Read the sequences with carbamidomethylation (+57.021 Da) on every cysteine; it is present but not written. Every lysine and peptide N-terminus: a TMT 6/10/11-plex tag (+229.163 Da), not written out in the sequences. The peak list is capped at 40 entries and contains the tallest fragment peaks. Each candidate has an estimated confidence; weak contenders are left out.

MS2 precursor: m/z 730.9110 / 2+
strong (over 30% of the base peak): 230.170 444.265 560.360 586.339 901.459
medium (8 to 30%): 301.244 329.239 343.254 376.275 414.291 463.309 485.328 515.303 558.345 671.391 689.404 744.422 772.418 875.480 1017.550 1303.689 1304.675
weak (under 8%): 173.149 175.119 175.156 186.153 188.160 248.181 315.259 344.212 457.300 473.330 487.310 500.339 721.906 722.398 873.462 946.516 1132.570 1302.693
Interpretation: VDAAWEPSK (99%)
PTMs: only the fixed ones; Monoisotopic mass: 1459.8077 Da; Error: -0.2 ppm; Bond coverage: 8 of 8; Stretches of unproven order: none
Annotation: 230.17 tag ion, 560.36 y3, 444.27 b2, 586.34 b4, 901.46 b6, 515.30 b3, 376.28 y1, 772.42 b5, 301.24 a1, 329.24 b1, 689.40 y4, 744.42 a5, 1017.55 y7, 463.31 y2, 875.48 y5, 671.39 y4-H2O, 558.35 a4, 873.46 a6, 946.52 y6, 721.91 prec-H2O^2+, 722.40 prec-NH3^2+, 487.31 a3

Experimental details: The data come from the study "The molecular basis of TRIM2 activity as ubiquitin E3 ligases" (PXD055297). Organisms in this study: Homo sapiens and Mus musculus. The sample: method: TMT isobaric labelling, high pH reversed-phase fractionation, nanoLC-MS/MS DDA; fraction: fraction 11. Proteins were cut into peptides with trypsin. Note that fragmentation was by HCD.